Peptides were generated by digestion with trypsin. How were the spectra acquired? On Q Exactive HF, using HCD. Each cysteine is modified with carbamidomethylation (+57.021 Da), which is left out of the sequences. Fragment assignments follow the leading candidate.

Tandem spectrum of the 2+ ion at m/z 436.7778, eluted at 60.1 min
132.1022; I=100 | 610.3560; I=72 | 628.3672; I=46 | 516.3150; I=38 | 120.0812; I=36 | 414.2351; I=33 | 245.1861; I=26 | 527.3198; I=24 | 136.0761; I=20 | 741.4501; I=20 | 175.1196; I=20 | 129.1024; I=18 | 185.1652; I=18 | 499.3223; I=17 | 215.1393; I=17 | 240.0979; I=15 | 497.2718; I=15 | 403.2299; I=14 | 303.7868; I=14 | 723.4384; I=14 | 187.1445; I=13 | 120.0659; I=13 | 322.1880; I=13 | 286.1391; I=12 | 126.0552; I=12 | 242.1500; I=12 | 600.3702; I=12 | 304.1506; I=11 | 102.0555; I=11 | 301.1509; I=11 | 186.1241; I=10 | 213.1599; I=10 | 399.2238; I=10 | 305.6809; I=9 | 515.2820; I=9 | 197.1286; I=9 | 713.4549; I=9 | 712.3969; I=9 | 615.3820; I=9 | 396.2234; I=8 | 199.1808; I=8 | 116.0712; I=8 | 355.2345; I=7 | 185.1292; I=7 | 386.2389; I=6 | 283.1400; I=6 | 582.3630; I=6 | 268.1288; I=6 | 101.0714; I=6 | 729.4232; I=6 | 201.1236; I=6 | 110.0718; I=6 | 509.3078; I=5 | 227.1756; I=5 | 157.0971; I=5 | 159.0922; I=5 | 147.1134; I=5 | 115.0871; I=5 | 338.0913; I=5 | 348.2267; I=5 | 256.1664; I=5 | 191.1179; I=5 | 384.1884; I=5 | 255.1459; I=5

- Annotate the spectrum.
  y1: 132.1022
y2: 245.1861
b2: 186.1241
b3: 301.1509
b4: 414.2351
b5: 527.3198
b6: 628.3672
b7: 741.4501
y2-H2O: 227.1756
b3-H2O: 283.1400
b4-H2O: 396.2234
b5-H2O: 509.3078
b6-H2O: 610.3560
b6-H2O^2: 305.6809
b7-H2O: 723.4384
a4: 386.2389
a5: 499.3223
a6: 600.3702
a7: 713.4549
internal-LT-CO: 187.1445
internal-LT-H2O: 197.1286
internal-LT: 215.1393
internal-GDI: 286.1391
internal-GDIL: 399.2238

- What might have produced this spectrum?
  KGDILTLL [firm, 99%]

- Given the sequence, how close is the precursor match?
  Since the calculated m/z is 436.7762, the error works out to +3.6 ppm.

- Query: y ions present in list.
  y1 and y2.

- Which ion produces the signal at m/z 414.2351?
  m/z 414.2351 = b4; the first 4 residues (KGDI), charge 1+.